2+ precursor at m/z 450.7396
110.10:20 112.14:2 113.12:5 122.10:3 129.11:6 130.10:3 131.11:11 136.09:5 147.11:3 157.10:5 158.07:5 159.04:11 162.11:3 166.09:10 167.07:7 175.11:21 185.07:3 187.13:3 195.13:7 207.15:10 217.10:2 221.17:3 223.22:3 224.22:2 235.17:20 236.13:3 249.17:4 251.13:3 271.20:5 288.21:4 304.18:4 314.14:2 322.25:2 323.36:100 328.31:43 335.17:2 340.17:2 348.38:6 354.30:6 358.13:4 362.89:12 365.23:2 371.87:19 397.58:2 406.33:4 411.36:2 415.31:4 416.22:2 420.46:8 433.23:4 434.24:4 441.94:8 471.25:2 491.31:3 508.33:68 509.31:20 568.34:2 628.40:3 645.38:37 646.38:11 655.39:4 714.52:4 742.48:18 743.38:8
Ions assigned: 175.11 [y1 +R] | 288.21 [y2 +I] | 508.33 [y4 +GY] | 645.38 [y5 +H] | 323.36 [y5^2] | 742.48 [y6 +P] | 371.87 [y6^2] | 159.04 [b2 +AS] | 157.10 [y1-18] | 271.20 [y2-17] | 491.31 [y4-17] | 628.40 [y5-17] | 131.11 [a2] | 365.23 [a4] | 441.94 [precursor-18^2] | 110.10 [imm H] | 136.09 [imm Y] | 509.31 [y4 iso1] | 646.38 [y5 iso1] | 743.38 [y6 iso1]
Matches:
  ASPHGYIR: 99%
Precursor mass error: +3.7 ppm
Matched intensity: 62%
Backbone bonds with an ion: 5 of 7
Measured neutral mass: 899.465 Da

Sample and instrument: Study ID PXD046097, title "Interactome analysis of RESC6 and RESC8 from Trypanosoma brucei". Derived from Trypanosoma brucei. Biotin labelling (100 µM, 20 min), mitochondrial isolation, streptavidin bead pulldown, SDS-aided on-bead precipitation and trypsin digestion; nano-LC on a 65 cm CSH C18 column, Orbitrap Fusion Lumos, DDA with HCD and ion trap MS2. Enzyme: trypsin. Fragment spectra were generated by HCD and measured on Orbitrap Fusion Lumos. The fragment scans are low resolution (about ±0.5 m/z).